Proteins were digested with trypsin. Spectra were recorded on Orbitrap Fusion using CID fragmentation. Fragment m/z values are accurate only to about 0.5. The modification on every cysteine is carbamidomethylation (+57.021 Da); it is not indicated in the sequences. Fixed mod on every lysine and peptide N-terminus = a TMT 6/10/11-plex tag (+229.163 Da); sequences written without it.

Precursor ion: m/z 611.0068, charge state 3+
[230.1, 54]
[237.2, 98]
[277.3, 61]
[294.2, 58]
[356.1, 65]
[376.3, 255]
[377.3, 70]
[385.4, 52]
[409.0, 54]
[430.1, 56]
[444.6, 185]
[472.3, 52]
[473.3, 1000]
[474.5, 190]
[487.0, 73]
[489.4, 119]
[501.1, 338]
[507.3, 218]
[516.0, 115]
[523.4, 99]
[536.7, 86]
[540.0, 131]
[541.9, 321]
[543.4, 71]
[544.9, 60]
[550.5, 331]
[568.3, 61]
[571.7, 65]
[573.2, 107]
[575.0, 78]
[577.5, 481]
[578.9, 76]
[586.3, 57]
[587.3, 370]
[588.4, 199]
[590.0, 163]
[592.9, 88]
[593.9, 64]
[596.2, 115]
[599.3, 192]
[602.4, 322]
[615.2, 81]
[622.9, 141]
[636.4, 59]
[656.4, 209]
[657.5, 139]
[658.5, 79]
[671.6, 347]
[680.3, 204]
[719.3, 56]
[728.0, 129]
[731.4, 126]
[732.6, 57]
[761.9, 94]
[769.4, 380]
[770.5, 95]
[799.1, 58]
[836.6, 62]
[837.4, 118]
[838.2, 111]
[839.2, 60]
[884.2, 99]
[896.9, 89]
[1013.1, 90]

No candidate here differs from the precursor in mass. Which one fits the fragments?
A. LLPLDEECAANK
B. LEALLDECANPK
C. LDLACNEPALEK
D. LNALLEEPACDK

Chosen: B (LEALLDECANPK).

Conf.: 0.99
Peak annotations: 237.2 -> y2^2+ | 294.2 -> y3^2+ | 376.3 -> y1 | 377.3 -> y1 13C | 472.3 -> b2 | 473.3 -> y2 | 507.3 -> b7^2+ | 543.4 -> b3 | 587.3 -> y3 or b8^2+ | 622.9 -> b9^2+ | 656.4 -> b4 | 680.3 -> y10^2+ or b10^2+ | 769.4 -> b5 | 770.5 -> b5 13C